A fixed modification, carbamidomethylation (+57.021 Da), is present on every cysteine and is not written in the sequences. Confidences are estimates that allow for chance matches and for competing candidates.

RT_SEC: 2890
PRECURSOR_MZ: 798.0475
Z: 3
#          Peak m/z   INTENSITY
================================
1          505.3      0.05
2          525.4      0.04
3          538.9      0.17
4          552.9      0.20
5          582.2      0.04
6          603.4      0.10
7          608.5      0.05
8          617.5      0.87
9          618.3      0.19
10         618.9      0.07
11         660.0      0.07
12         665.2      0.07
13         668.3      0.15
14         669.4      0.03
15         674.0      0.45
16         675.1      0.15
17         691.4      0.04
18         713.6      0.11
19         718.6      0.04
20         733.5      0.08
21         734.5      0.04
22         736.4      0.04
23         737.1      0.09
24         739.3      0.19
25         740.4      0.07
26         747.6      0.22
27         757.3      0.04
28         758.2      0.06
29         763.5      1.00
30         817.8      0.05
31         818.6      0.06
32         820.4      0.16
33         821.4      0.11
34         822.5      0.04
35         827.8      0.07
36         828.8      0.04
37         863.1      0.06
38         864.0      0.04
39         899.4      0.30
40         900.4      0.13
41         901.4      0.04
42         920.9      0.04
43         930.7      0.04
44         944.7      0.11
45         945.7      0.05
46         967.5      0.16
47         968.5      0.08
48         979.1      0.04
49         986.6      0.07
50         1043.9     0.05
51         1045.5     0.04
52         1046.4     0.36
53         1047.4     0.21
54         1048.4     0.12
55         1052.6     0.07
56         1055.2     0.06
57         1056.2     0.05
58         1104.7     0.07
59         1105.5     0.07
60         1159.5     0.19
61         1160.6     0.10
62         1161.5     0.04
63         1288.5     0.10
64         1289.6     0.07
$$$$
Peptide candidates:
- AIVHRNEFHEIFCAYSENR (very high, 99%)
Modified residues: only the fixed ones | Chemical formula: C105H154N32O31S | Calculated mass: 2391.1178 Da | Bonds covered: 12 of 18 | Source protein: 1-phosphatidylinositol 4,5-bisphosphate phosphodiesterase zeta-1 (PLCZ1, Q2VRL0) | Taxon: Gallus gallus | Order not fixed by the main ion series: A1-H4, R5-N6, S16-E17, N18-R19
Fragment ions:
y4	505.3
b9^2+	552.9
b10^2+	617.5
y5	668.3
y5 isotope	669.4
b11^2+	674.0
b6	691.4
y11^2+	713.6
y6	739.3
y6 isotope	740.4
b12^2+	747.6
b7	820.4
b14^2+	863.1
y7	899.4
y7 isotope	900.4
b15^2+	944.7
b8	967.5
b8 isotope	968.5
y15^2+	986.6
y8	1046.4
y8 isotope	1047.4
b17^2+	1052.6
y9	1159.5
y9 isotope	1160.6
y10	1288.5
y10 isotope	1289.6

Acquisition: The sample was sourced from Gallus gallus. Protein digestion was performed with trypsin. MS used: LTQ Orbitrap Velos. Fragment m/z values are accurate only to about 0.5.